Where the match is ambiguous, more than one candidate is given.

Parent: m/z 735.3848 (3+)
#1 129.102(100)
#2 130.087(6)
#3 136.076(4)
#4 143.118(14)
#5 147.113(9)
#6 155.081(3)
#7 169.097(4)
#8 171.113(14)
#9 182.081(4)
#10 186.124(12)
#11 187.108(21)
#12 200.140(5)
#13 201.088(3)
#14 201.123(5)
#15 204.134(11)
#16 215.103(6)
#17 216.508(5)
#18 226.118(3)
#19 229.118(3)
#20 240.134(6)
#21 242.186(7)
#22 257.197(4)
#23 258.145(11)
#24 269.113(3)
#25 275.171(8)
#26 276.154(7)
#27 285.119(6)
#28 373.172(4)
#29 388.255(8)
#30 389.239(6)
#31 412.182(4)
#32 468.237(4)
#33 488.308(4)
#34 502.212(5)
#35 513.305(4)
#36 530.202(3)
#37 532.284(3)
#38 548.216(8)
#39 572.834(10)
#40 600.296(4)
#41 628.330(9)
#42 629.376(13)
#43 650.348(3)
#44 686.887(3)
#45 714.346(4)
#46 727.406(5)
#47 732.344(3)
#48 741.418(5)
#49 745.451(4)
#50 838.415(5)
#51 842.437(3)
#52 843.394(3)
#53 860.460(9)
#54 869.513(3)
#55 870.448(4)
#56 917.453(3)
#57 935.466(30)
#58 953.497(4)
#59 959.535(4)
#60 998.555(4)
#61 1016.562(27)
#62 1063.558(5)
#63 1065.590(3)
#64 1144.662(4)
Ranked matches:
  VAEGKDINDAKKPGMFDLAGK (prob. 99%)
Mods: none
Calculated mass: 2203.1307 Da
Precursor error: +0.8 ppm
Intensity explained: 55%
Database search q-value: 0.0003
Neutral mass: 2203.133 Da
Stretches of unproven order: V1-A2, E3-D6, I7-K11, G14-M15, F16-D17
Labelled peaks: 129.102 (y1-H2O) | 935.466 (y9) | 187.108 (y2-NH3) | 171.113 (b2) | 143.118 (a2) | 186.124 (y2-H2O) | 204.134 (y2) | 258.145 (y3-NH3) | 147.113 (y1) | 275.171 (y3) | 548.216 (internal PGMFD) | 388.255 (y4) | 130.087 (y1-NH3) | 838.415 (y8) | 1063.558 (y10) | 468.237 (y9^2) | 600.296 (b6) | 842.437 (b16-H2O^2) | 917.453 (y9-H2O) | 650.348 (y6) | 532.284 (y10^2)

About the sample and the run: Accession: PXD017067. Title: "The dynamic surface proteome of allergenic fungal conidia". Conditions of this sample: organism: Alternaria alternata; material: resting conidia. Digestion: trypsin. The peptides were measured on Q Exactive.